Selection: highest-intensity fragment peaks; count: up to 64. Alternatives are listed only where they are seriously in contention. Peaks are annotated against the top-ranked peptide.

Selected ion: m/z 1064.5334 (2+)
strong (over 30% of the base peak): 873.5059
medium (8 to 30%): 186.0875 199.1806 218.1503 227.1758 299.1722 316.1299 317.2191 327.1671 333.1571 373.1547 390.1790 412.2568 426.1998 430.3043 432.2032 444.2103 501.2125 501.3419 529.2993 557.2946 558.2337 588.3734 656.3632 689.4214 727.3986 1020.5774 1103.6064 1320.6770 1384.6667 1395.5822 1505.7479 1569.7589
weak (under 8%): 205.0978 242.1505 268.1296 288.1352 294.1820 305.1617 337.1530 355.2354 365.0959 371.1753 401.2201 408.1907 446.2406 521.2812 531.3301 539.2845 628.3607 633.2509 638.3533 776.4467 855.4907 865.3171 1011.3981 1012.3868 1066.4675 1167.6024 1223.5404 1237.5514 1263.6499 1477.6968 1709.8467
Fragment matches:
mz,ion
218.1503,y2 +AK
317.2191,y3 +V
430.3043,y4 +L
501.3419,y5 +A
588.3734,y6 +S
689.4214,y7 +T
776.4467,y8 +S
873.5059,y9 +P
1020.5774,y10 +F
1167.6024,y11 +M[Oxidation]
1384.6667,y13 +GC[Carbamidomethyl]
1569.7589,y15 +GQ
227.1758,b2 +II
355.2354,b3 +Q
412.2568,b4 +G
855.4907,y9-H2O
1103.6064,y11-CH4SO
1263.6499,y12-CH4SO
1505.7479,y15-CH4SO
1709.8467,y17-CH4SO
1237.5514,b11-H2O
199.1806,a2
186.0875,int QG
205.0978,int GF
242.1505,int IQ
299.1722,int IQG
333.1571,int QGF
365.0959,int GC[Carbamidomethyl]M[Oxidation]
390.1790,int QGFG
444.2103,int PSTSA
446.2406,int IQGF
557.2946,int PSTSAL
Best candidate: IIQGFGQGC[Carbamidomethyl]M[Oxidation]FPSTSALVAK
ID confidence: 0.50
Other candidates: LIQGFGQGC[Carbamidomethyl]M[Oxidation]FPSTSALVAK (confidence 0.50)
Precursor neutral mass: 2127.052 Da

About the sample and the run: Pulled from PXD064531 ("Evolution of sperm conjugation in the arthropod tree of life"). Conditions of this sample: organism: Cuerna striata; material: spermatostyles (pooled from several males); extract: SDS-PAGE gel slice, in-gel tryptic digest; fraction: gel slice 3. Protease for the digest: trypsin. Acquired on Orbitrap Fusion Lumos.